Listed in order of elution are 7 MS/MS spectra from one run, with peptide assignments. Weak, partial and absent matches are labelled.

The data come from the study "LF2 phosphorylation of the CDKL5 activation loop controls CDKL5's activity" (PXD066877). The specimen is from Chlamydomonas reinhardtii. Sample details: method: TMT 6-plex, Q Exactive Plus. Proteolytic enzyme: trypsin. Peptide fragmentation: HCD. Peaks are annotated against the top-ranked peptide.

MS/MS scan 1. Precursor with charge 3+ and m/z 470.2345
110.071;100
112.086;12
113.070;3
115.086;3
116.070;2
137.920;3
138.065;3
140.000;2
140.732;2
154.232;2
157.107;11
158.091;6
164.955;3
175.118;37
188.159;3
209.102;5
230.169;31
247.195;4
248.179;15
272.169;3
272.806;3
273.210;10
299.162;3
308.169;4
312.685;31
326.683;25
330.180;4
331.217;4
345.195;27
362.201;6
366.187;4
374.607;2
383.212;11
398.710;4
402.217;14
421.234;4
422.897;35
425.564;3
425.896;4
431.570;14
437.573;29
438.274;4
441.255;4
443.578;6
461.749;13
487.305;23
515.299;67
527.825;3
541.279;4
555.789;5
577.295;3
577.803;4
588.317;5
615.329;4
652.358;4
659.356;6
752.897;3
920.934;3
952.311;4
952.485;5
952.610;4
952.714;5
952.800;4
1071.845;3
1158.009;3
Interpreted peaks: imm H at 110.071, b3 at 515.299, y1 at 175.118, cleaved tag at 230.169, precursor-H3PO4+++ at 437.573, b1 at 345.195, b4++ at 326.683, a3 at 487.305, b2 at 402.217, imm R-NH3 at 112.086, y1-H2O at 157.107, b5++ at 362.201, y6-H3PO4 at 659.356, y1-NH3 at 158.091, internal-HA at 209.102, y5-H3PO4 at 588.317, y6-H3PO4++ at 330.180, internal-GLH at 308.169, b4 at 652.358, y2 at 331.217, y7-H3PO4++ at 398.710
Call: [+229.1629]-DGLHAS[+79.9663]TSRR - 40%; else [+229.1629]-DGLHAST[+79.9663]SRR - 30%; else [+229.1629]-DGLHASTS[+79.9663]RR - 25%

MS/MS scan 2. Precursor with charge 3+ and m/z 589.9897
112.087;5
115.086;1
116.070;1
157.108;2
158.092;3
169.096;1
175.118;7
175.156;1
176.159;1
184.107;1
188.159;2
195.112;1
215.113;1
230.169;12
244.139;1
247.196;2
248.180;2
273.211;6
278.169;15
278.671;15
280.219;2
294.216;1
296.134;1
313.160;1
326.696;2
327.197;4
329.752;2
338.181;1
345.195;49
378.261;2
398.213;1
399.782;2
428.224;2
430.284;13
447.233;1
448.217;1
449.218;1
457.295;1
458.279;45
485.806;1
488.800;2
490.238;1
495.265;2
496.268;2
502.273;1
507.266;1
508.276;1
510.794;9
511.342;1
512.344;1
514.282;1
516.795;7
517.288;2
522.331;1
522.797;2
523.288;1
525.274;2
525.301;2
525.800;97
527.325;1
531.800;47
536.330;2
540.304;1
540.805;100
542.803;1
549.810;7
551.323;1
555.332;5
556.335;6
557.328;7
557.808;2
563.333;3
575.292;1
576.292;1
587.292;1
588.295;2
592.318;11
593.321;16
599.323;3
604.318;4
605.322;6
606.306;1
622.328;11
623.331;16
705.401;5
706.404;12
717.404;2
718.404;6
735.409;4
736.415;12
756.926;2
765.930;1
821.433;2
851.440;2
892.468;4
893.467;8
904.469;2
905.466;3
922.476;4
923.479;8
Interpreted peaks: b6-H2O++ at 525.800, cleaved tag at 230.169, y1 at 175.118, precursor-H3PO4+++ at 557.328, imm R-NH3 at 112.087, y7 at 599.323, y1-NH3 at 158.092, b3-H3PO4++ at 378.261, b7-H3PO4++ at 536.330, y1-H2O at 157.108, b1++ at 294.216, y2-NH3 at 215.113, b5-H3PO4++ at 457.295, b6-H3PO4++ at 485.806, y6 at 502.273
Call: [+229.1629]-K[+229.1629]VS[+79.9663]ASGTPAAGAGR - 65%; else [+229.1629]-K[+229.1629]VSAS[+79.9663]GTPAAGAGR - 30%

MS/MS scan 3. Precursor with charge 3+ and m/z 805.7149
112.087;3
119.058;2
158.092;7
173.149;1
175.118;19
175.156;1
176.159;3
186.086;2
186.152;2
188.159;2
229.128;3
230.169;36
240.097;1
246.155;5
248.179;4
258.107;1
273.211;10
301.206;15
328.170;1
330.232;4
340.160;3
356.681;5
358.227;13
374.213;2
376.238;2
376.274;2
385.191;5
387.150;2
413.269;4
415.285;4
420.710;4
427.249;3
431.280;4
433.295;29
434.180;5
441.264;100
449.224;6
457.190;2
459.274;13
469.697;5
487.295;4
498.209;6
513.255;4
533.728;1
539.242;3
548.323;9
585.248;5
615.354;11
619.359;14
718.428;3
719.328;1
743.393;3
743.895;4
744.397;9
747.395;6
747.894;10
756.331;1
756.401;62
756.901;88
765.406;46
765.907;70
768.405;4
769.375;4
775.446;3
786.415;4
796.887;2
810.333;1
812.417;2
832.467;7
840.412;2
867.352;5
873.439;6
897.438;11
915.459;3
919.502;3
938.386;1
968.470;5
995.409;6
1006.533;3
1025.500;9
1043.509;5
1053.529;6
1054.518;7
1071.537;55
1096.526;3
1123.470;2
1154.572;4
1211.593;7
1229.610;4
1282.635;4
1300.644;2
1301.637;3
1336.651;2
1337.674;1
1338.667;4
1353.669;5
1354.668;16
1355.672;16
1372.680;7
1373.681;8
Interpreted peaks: cleaved tag at 230.169, y2 at 433.295, y4 at 619.359, b2 at 358.227, b11-H3PO4 at 897.438, b13-H3PO4 at 1025.500, y3 at 548.323, y7 at 832.467, b11 at 995.409, b9 at 867.352, b12-H3PO4 at 968.470, y2-H2O at 415.285, b9-H3PO4 at 769.375, a2 at 330.232, b3-H3PO4 at 427.249, y8 at 919.502, y9 at 1006.533, b14-H3PO4 at 1096.526, y5 at 718.428, y6 at 775.446, b13 at 1123.470, y1 at 376.274, b10-H3PO4 at 840.412, b10 at 938.386, b8 at 810.333
Call: [+229.1629]-GAS[+79.9663]GGGGGGAGAGAGGTSSGGVADGK[+229.1629] - 98%

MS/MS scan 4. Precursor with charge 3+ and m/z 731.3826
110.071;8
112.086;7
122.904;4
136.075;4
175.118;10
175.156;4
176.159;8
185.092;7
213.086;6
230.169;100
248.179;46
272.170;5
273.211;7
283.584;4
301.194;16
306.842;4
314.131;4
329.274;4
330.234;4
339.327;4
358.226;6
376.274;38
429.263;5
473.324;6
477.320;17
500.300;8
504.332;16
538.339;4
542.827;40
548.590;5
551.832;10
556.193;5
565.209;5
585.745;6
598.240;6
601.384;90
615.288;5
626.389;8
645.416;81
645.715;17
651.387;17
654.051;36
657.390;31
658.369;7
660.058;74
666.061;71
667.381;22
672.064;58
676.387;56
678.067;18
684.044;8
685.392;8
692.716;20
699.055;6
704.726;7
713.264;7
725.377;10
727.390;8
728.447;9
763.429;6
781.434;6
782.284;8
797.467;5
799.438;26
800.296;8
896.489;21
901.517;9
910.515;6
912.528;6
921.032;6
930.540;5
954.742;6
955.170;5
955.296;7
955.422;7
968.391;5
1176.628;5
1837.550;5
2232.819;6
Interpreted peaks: cleaved tag at 230.169, y4 at 645.416, b8-H3PO4++ at 542.827, y1 at 376.274, y2 at 477.320, precursor-H2O+++ at 725.377, y5-H3PO4 at 728.447, b4 at 500.300, b7-H3PO4 at 727.390, b6 at 658.369, a1 at 273.211, b2 at 358.226, y7-H3PO4 at 912.528, b3 at 429.263, a2 at 330.234
Call: [+229.1629]-AGAAGTS[+79.9663]K[+229.1629]PST[+79.9663]PATK[+229.1629] - 80%; else [+229.1629]-AGAAGTS[+79.9663]K[+229.1629]PS[+79.9663]TPATK[+229.1629] - 10%

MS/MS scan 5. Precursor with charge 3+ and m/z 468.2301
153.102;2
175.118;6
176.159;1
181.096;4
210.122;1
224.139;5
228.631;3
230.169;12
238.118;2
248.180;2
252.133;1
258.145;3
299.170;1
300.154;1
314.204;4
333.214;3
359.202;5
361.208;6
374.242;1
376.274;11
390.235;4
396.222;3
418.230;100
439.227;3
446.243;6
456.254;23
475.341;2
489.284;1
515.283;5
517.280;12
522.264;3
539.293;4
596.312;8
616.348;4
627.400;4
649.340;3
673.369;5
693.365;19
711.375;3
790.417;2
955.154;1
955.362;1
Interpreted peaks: b2 at 418.230, y4 at 456.254, y7-H3PO4 at 693.365, cleaved tag at 230.169, y6-H3PO4 at 596.312, b1 at 361.208, y1 at 175.118, y3 at 359.202, b3 at 515.283, a2 at 390.235, y5-H3PO4 at 539.293, y4-NH3 at 439.227, y4++ at 228.631, a1 at 333.214, y8-H3PO4 at 790.417, internal-GPP at 252.133
Call: [+229.1629]-MGPPPGT[+79.9663]PPSR - 99%

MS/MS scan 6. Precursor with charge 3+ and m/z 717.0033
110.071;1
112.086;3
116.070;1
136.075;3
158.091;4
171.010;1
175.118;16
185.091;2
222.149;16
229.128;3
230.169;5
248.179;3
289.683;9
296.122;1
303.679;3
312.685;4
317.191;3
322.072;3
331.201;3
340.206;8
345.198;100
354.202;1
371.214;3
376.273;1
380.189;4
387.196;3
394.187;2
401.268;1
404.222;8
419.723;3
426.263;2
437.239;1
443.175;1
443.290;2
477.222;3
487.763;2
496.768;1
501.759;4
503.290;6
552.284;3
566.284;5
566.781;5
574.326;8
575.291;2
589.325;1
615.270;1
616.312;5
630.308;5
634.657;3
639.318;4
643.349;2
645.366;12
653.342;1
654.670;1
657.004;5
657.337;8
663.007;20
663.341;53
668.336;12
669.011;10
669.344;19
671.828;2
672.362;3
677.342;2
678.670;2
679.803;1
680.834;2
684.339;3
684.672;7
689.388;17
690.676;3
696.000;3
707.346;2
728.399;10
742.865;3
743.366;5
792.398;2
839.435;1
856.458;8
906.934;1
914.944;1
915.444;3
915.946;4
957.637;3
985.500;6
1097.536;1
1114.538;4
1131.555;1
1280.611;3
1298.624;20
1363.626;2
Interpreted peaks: b4-H3PO4++ at 345.198, y13-CH4SO at 1298.624, b4-H3PO4 at 689.388, b2++ at 222.149, y1 at 175.118, y7 at 645.366, y8-CH4SO at 728.399, y6 at 574.326, y9-CH4SO at 856.458, y4 at 404.222, precursor-H3PO4+++ M+1 at 684.672, y5 at 503.290, y10-CH4SO at 985.500, b8-H3PO4++ M+1 at 566.781, cleaved tag at 230.169, b8-H3PO4++ at 566.284, b9-H3PO4++ at 630.308, y11-CH4SO at 1114.538, b7-H3PO4++ at 501.759, y1-NH3 at 158.091, y3 at 317.191, imm R-NH3 at 112.086, y2-NH3 at 229.128, b3++ at 303.679, precursor-H3PO4+++ at 684.339, b6-H2O++ at 477.222, imm Y at 136.075, y4-NH3 at 387.196, y8 at 792.398, b2-NH3 at 426.263, internal-PS at 185.091, b2 at 443.290, b4++ at 394.187, b3-NH3 at 589.325, b8++ at 615.270, b6-H3PO4++ at 437.239, b8-H3PO4 at 1131.555, internal-PSEE at 443.175
Call: [+229.1629]-GRYT[+79.9663]PSEEQM[+15.9949]AAVSAAR - 98%

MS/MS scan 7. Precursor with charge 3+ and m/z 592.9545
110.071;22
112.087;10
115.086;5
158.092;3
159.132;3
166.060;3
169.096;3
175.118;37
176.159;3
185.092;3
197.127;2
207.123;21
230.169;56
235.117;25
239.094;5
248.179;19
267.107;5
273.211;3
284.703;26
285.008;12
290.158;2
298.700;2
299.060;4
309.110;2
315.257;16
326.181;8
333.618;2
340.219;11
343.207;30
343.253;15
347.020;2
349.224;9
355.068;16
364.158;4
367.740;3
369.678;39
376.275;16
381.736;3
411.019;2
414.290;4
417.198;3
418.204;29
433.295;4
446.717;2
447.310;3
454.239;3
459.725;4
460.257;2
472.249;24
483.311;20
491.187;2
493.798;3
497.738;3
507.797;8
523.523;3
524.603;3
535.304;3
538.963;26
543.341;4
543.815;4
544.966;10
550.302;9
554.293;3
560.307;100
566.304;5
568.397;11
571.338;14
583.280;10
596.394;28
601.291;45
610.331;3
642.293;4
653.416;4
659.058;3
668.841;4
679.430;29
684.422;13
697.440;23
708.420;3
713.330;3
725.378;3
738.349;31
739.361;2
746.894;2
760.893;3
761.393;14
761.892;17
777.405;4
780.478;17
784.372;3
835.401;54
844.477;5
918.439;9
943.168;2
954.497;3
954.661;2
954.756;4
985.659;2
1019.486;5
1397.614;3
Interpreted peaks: cleaved tag at 230.169, y7 at 835.401, y5 at 601.291, y6++ at 369.678, y1 at 175.118, y6 at 738.349, y3 at 343.207, y7++ at 418.204, b4-H3PO4 at 596.394, internal-PH at 235.117, y4 at 472.249, b5-H3PO4 at 697.440, imm H at 110.071, internal-PH-CO at 207.123, b3-H3PO4 at 483.311, a1 at 315.257, b1 at 343.253, imm R-NH3 at 112.087, y5-H2O at 583.280, y8-CH4SO at 918.439, y3-NH3 at 326.181, b6-H3PO4 at 844.477, y9-CH4SO at 1019.486, internal-HE at 267.107, b2 at 414.290, internal-PHE at 364.158, b10-H3PO4++ at 668.841, b5-H2O at 777.405, internal-PA at 169.096, y4-H2O at 454.239, y1-NH3 at 158.092
Call: [+229.1629]-IAS[+79.9663]ITM[+15.9949]PHEEPAR - 99%